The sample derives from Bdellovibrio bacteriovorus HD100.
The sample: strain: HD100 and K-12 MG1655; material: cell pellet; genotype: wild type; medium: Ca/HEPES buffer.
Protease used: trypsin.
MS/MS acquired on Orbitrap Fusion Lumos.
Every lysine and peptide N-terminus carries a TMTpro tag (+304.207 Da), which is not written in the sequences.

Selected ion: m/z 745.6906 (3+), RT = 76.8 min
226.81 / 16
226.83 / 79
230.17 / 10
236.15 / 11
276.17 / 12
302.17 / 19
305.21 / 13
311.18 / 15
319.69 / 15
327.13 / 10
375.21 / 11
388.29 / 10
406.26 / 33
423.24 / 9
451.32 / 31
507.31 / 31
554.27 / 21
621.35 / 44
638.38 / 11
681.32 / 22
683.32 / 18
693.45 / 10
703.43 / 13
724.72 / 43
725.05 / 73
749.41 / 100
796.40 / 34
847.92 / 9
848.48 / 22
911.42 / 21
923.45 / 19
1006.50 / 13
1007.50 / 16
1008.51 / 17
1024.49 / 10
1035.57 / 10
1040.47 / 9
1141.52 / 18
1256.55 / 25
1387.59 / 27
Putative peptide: TTNQVMDTEDLEMFTR, near certain, 99%
Modifications: only the fixed ones
Molecular formula: C87[13C]7H152N22[15N]2O34S2
Monoisotopic mass: 2234.0520 Da
Intensity explained: 47%
Bond coverage: 14 of 15
Protein match: Outer membrane receptor for transport of vitamin B12, E colicins, and bacteriophage BF23 (btuB, Q6MHH3)
Organism: Bdellovibrio bacteriovorus
Ions assigned: 276.17 is y2, 305.21 is intact tag, 406.26 is b1, 423.24 is y3, 507.31 is b2, 554.27 is y4, 621.35 is b3, 683.32 is y5, 749.41 is b4, 796.40 is y6, 848.48 is b5, 911.42 is y7, 1040.47 is y8, 1141.52 is y9, 1256.55 is y10, 1387.59 is y11